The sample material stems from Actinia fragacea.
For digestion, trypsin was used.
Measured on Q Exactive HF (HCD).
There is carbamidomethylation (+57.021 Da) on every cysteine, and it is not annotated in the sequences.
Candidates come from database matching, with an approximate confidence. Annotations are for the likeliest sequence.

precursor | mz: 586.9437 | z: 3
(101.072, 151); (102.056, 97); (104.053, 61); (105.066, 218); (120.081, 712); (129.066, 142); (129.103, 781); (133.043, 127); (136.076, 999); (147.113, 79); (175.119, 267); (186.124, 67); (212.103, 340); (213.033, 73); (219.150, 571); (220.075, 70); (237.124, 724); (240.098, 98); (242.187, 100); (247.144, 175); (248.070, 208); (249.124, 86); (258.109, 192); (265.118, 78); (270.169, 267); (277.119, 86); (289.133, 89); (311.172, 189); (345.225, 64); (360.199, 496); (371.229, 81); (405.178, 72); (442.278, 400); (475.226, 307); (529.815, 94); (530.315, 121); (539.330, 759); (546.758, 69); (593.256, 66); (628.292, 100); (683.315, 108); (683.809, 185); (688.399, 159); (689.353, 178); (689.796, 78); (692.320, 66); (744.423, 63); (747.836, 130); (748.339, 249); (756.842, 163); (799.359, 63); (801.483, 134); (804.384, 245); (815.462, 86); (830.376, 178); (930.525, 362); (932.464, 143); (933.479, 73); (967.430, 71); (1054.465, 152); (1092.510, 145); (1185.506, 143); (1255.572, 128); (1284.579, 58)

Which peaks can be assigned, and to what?
y1 +R (175.119), y3 +GQ (360.199), y4 +D (475.226), y6 +TI (689.353), y7 +D (804.384), y9 +CK (1092.510), y9²⁺ (546.758), y10 +Y (1255.572), y10²⁺ (628.292), y11²⁺ +Q (692.320), y12²⁺ +E (756.842), y13²⁺ +F (830.376), b2 +VF (247.144), y11-H2O²⁺ (683.315), y11-NH3²⁺ (683.809), y12-H2O²⁺ (747.836), a2 (219.150), EQ-H2O internal (240.098), FE-CO internal (249.124), EQ internal (258.109), FE internal (277.119), CK internal (289.133), FEQ internal (405.178), imm. Q (101.072), imm. E (102.056), imm. F (120.081), imm. C(cam) (133.043), imm. Y (136.076)

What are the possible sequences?
VFEQYCKDTIDGQR
Confidence: 99%
Further peaks fit a co-eluting peptide: IKELTVLAER [z=2] - b2 (242.187), b3 (371.229), y6 (688.399), y7 (801.483), y8 (930.525)